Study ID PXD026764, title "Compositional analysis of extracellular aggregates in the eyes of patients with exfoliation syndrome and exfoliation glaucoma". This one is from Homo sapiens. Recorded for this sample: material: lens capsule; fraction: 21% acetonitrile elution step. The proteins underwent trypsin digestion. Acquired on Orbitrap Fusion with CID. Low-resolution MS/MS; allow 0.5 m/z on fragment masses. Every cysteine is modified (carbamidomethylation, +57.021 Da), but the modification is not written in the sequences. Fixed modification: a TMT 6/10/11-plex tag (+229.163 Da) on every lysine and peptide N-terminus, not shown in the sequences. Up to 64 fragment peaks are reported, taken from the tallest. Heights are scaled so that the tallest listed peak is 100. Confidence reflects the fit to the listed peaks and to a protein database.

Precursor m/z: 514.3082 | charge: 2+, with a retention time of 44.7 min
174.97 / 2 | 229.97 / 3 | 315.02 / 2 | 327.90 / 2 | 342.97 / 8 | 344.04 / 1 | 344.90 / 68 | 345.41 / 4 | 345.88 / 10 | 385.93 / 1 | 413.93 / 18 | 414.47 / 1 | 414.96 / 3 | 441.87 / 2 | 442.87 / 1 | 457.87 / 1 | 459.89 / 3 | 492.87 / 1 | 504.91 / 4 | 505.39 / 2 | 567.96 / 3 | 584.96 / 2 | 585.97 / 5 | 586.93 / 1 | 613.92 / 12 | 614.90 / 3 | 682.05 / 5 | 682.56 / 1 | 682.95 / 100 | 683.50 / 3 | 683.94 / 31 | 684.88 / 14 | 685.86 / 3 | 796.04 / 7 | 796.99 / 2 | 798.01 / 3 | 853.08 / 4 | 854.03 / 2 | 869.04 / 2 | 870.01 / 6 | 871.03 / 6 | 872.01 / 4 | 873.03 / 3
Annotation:
- y3, 344.90
- y4, 459.89
- y6, 613.92
- b1, 342.97
- b2, 413.93
- b4, 567.96
- b5, 682.95
- b6, 796.04
- b7, 853.08
- y4-H2O, 441.87
- a1, 315.02
- parent-H2O^2, 504.91
- y6 iso1, 614.90
- b6 iso1, 796.99
- b7 iso1, 854.03
Interpretation: LAPGDLGR
Confidence: 95%
Chemical formula: C42[13C]4H79N12[15N]O13; Calculated mass: 1026.6025 Da; Backbone bonds with an ion: 6 of 7; Source protein: Chondroadherin-like protein (CHADL, Q6NUI6); Species: Homo sapiens; Precursor neutral mass: 1026.602 Da